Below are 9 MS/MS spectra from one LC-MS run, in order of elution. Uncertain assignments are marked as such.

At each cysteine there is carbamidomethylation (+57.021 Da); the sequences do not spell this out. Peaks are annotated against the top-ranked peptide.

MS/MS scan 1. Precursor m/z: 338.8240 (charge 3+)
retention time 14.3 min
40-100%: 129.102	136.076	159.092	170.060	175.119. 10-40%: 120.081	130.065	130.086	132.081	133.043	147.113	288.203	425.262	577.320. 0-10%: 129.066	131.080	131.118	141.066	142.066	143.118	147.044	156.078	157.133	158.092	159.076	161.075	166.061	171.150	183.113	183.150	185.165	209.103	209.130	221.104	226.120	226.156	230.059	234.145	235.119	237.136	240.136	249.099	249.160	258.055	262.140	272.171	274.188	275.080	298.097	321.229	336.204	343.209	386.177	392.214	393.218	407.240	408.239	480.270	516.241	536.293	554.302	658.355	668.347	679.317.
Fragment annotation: y1 +R (175.119) | y2 +L (288.203) | y3 +H (425.262) | y4 +E (554.302) | y5 +N (668.347) | y1-NH3 (158.092) | y3-NH3 (408.239) | y4-H2O (536.293) | Imm-C(cam) (133.043) | Imm-W (159.092)
Putative peptide: WCNEHLR - good, 90%
Modified residues: only the fixed ones
Chemical formula: C43H63N15O12S
Mass error: +0.0 ppm
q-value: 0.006
Observed mass: 1013.450 Da

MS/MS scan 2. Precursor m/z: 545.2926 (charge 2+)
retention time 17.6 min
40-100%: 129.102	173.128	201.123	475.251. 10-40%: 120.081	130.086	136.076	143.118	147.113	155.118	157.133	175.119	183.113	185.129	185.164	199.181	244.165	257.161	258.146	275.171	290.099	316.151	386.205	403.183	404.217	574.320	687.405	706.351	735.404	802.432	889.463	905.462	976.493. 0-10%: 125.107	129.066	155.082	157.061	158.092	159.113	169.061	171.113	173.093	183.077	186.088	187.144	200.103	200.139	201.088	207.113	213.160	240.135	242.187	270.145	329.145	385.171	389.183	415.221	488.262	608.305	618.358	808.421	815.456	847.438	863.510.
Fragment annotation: y1 +K (147.113) | y2 +Q (275.171) | y3 +E (404.217) | y4 +A (475.251) | y5 +V (574.320) | y6 +I (687.405) | y7 +D (802.432) | y8 +S (889.463) | y9 +S (976.493) | b2 +LS (201.123) | b4 +SD (403.183) | y1-H2O (129.102) | y1-NH3 (130.086) | y2-H2O (257.161) | y2-NH3 (258.146) | y3-H2O (386.205) | b2-H2O (183.113) | b3-H2O (270.145) | b4-H2O (385.171) | a2 (173.128) | int VA-CO (143.118) | int VA (171.113) | int AE-CO (173.093) | int AE-H2O (183.077) | int IV-CO (185.164) | int AE (201.088) | int IV (213.160) | int SSD (290.099) | int SDI (316.151) | int AEQ (329.145) | int SDIV (415.221)
Putative peptide: LSSDIVAEQK - firm, 99%
Modified residues: none
Chemical formula: C46H80N12O18
Mass error: -0.6 ppm
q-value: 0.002
Organism: Gallus gallus
Observed mass: 1088.571 Da

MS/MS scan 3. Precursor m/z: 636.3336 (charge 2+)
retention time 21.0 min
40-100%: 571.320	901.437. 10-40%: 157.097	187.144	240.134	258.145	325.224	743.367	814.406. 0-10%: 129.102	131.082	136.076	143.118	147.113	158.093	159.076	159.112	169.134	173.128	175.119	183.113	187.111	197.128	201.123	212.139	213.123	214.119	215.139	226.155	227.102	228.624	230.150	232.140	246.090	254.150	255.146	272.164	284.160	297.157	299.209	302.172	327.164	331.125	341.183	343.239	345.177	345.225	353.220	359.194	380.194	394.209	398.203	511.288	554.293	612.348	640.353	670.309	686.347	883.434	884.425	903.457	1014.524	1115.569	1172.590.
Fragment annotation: y1 +R (175.119) | y5 (571.320) | y7 +NE (814.406) | y8 +S (901.437) | y9 +L (1014.524) | b3 +LGS (258.145) | y1-NH3 (158.093) | y8-H2O (883.434) | b3-H2O (240.134) | b4-H2O (353.220) | b6-H2O (554.293) | a2 (143.118) | a3 (230.150) | int SL-CO (173.128) | int SL-H2O (183.113) | int SL (201.123) | int EP (227.102) | int SNE (331.125) | int GSLS (345.177)
Putative peptide: LGSLSNEPALDR - good, 90%
Modified residues: none
Chemical formula: C53H90N16O20
Mass error: +0.7 ppm
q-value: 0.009
Observed mass: 1270.653 Da

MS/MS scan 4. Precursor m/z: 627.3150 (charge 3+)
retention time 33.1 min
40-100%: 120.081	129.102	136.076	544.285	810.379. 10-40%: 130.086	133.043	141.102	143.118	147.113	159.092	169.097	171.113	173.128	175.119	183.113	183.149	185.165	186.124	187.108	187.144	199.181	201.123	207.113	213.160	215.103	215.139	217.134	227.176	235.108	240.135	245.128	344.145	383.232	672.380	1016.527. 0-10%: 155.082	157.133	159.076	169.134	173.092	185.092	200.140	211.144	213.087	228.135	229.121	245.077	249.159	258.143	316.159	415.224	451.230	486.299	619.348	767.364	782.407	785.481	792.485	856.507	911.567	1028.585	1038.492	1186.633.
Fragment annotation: y1 +R (175.119) | y5 (544.285) | y6 +K (672.380) | y8 +AL (856.507) | y9 +C (1016.527) | y11 +GI (1186.633) | b2 +FP (245.128) | a2 (217.134) | int PAA (240.135) | Imm-F (120.081) | Imm-C(cam) (133.043)
Putative peptide: FPAAFCGICALKPTGNR - good, 90%
Modified residues: only the fixed ones
Chemical formula: C83H130N24O22S2
Mass error: -0.1 ppm
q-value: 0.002
Organism: Gallus gallus
Observed mass: 1878.923 Da

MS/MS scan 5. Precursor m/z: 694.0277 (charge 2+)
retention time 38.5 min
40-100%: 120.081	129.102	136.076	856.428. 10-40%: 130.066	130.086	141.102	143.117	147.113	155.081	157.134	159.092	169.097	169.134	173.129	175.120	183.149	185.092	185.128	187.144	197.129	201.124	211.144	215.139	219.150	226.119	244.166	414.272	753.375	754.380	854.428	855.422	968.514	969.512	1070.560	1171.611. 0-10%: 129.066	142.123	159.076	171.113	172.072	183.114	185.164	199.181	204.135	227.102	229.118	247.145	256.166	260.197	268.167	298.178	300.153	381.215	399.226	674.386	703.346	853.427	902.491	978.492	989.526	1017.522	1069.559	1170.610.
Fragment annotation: -
Putative peptide: not identified
Observed mass: 1386.041 Da

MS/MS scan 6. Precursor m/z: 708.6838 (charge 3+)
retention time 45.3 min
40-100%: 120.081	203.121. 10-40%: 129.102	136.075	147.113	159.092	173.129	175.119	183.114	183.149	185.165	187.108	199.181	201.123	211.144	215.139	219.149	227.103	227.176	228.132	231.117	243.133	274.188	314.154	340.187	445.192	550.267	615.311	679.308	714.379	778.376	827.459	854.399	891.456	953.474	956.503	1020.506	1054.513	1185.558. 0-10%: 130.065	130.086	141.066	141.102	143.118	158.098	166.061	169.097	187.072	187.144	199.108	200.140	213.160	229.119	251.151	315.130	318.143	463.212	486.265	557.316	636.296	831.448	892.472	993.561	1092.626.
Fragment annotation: -
Putative peptide: not identified
Observed mass: 2123.030 Da

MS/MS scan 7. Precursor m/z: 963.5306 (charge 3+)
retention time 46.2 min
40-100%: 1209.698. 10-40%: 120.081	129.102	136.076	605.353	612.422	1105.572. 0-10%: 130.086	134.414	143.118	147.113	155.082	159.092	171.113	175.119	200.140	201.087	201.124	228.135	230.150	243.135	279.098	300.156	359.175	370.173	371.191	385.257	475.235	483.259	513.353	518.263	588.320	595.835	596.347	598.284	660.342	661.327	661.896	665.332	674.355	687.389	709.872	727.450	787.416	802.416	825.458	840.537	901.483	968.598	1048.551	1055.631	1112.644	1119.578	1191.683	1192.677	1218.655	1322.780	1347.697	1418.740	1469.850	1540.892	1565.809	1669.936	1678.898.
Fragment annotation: -
Putative peptide: no peptide assigned
Observed mass: 2887.570 Da
Several fragments fit a peptide of similar m/z: TKGGMIVDVFGIEAFLPGSQIDVKPIR, charge 3, m/z 963.20; its peaks: y1 (175.119) | b2 (230.150) | y3 (385.257) | b5 (475.235) | y4 (513.353) | b6 (588.320) | y5 (612.422) | b7 (687.389) | y6 (727.450) | b8 (802.416) | b9 (901.483) | b10 (1048.551) | b11 (1105.572) | y10 (1112.644) | y11 (1209.698) | b12 (1218.655) | y12 (1322.780) | b13 (1347.697) | b14 (1418.740) | y13 (1469.850) | y14 (1540.892) | b15 (1565.809) | y15 (1669.936) | b16 (1678.898)

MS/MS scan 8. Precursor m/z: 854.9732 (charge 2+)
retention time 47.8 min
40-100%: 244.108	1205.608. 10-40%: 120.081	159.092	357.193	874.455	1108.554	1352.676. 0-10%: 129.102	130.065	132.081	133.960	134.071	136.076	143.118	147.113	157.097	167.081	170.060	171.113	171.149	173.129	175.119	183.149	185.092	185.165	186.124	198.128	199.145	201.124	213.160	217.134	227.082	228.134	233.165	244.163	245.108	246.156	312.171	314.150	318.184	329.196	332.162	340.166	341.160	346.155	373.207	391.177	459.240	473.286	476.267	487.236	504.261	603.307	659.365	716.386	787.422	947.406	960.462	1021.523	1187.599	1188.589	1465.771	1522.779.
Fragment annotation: -
Putative peptide: none found
Observed mass: 1707.932 Da

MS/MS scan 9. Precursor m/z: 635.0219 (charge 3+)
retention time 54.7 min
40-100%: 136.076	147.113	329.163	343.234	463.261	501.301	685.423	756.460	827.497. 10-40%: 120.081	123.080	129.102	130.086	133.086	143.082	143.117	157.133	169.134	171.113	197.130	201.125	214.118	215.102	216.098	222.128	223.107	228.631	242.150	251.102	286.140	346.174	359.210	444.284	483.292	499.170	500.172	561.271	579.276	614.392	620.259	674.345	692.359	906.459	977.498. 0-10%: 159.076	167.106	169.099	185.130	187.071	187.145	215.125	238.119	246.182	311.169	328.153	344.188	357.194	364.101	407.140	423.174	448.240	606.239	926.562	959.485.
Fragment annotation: -
Putative peptide: no reliable match
Observed mass: 1902.044 Da

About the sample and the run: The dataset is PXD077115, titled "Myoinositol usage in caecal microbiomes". The sample under study is from Gallus gallus. The study asks how gut bacteria of laying hens use myo-inositol, using anaerobic enrichment cultures from ileal and caecal digesta of three hens grown in minimal medium without myo-inositol, with unlabelled myo-inositol or with 13C-labelled myo-inositol. Cultures were sampled over a 36 h time course for metaproteomics with protein stable-isotope probing and 13C-NMR metabolomics. The enzyme used for digestion was trypsin. Instrument: Q Exactive HF; fragmentation: HCD.